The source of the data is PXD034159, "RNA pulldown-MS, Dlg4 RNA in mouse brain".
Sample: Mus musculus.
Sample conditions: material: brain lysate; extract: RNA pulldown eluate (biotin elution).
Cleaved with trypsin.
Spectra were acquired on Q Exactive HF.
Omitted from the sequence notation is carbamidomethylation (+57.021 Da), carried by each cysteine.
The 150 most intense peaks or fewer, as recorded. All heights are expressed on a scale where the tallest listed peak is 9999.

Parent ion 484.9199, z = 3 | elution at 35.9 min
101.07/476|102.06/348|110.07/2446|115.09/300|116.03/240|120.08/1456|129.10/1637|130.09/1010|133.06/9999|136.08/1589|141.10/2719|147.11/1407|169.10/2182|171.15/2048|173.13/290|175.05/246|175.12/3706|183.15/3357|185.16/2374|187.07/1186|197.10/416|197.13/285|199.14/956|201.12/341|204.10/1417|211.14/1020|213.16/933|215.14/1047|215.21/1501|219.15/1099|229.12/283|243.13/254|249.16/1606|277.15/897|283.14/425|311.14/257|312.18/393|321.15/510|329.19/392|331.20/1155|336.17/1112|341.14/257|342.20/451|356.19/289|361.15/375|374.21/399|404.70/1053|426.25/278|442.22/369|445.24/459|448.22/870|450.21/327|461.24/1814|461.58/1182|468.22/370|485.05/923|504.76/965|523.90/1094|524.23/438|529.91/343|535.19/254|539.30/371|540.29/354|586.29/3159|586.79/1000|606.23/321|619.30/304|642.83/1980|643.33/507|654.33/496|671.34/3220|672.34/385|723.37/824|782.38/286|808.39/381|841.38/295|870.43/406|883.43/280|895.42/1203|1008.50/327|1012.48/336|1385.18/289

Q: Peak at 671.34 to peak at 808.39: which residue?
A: A residue mass of 137.06, that of histidine (H), matches the observed gap of 137.05.

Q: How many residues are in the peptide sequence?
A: The peptide has 13 residues.

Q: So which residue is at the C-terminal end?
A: The residue is lysine (K).

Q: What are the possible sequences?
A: APIYISHPENPSK
Chance of being right: 99%

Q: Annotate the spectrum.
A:
m/z 147.11: y1
m/z 331.20: y3
m/z 671.34: y6
m/z 336.17: y6²⁺
m/z 808.39: y7
m/z 404.70: y7²⁺
m/z 895.42: y8
m/z 448.22: y8²⁺
m/z 586.29: y10²⁺
m/z 642.83: y11²⁺
m/z 461.24: y12³⁺
m/z 169.10: b2
m/z 445.24: b4
m/z 1008.50: b9
m/z 504.76: b9²⁺
m/z 129.10: y1-H2O
m/z 130.09: y1-NH3
m/z 141.10: a2
m/z 341.14: int. PEN
m/z 374.21: int. PIY
m/z 102.06: immonium E
m/z 110.07: immonium H
m/z 136.08: immonium Y
m/z 461.58: y12³⁺+i
m/z 586.79: y10²⁺+i
m/z 643.33: y11²⁺+i
m/z 672.34: y6+i